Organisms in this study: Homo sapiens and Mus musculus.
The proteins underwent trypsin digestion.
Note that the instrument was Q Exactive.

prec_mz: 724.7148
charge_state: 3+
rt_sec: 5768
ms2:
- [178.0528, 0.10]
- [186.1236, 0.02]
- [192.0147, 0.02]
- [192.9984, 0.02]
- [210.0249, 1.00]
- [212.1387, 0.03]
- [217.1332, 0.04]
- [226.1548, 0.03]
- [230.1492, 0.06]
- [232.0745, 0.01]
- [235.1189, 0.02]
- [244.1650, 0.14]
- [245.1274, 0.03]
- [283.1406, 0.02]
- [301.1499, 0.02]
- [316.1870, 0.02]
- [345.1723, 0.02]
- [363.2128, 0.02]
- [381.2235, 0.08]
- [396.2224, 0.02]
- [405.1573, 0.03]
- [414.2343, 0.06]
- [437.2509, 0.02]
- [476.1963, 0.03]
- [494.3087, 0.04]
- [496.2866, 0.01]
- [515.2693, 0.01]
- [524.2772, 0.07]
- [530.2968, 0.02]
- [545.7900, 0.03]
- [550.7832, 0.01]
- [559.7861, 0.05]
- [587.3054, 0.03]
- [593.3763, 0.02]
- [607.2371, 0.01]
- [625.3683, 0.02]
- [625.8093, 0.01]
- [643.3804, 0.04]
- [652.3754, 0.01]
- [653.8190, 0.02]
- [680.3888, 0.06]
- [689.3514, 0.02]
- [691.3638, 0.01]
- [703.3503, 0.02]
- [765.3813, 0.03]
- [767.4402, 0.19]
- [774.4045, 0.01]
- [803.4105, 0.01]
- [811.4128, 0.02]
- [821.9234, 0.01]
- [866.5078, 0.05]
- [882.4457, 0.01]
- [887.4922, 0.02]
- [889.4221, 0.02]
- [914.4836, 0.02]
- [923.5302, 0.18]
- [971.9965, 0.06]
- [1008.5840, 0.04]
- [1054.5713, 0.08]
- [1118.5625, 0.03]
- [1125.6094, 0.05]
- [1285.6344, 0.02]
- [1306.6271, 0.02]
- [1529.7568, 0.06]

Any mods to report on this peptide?
Yes, it bears carbamidomethylation on C9.

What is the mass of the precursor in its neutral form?
Subtract 1.00728 from the m/z and multiply the result by 3: 2171.123 Da.

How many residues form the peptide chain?
Residues: 20.

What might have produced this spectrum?
TKDGKLPFC(cam)AMGVSSVIHPK - 99%

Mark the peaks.
int GK at 186.1236; b2-H2O at 212.1387; int PF-CO at 217.1332; y2-H2O at 226.1548; b2 at 230.1492; int C(cam)A at 232.0745; int HP at 235.1189; y2 at 244.1650; int PF at 245.1274; int KDG at 301.1499; b3 at 345.1723; y3-H2O at 363.2128; y3 at 381.2235; int PFC(cam) at 405.1573; int DGKL at 414.2343; int SVIH at 437.2509; int PFC(cam)A at 476.1963; y4 at 494.3087; b5 at 530.2968; b10-H2O 2+ at 550.7832; b10 2+ at 559.7861; y5 at 593.3763; int PFC(cam)AM at 607.2371; b6-H2O at 625.3683; b6 at 643.3804; b12 2+ at 653.8190; b13 2+ at 703.3503; y14 2+ at 765.3813; y7 at 767.4402; y15 2+ at 821.9234; y8 at 866.5078; b8 at 887.4922; y17 2+ at 914.4836; y9 at 923.5302; y18 2+ at 971.9965; y10 at 1054.5713; b10 at 1118.5625; y11 at 1125.6094; y12 at 1285.6344; b12 at 1306.6271; y14 at 1529.7568

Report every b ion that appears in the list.
b2, b3, b5, b6, b8, b10, b12 and b13.

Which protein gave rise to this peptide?
Oxygen-dependent coproporphyrinogen-III oxidase, mitochondrial (CPOX, P36551, Homo sapiens), residues 231 to 250.

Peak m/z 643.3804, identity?
The peak at m/z 643.3804 comes from b6, that is, the first 6 residues (TKDGKL), charge 1+.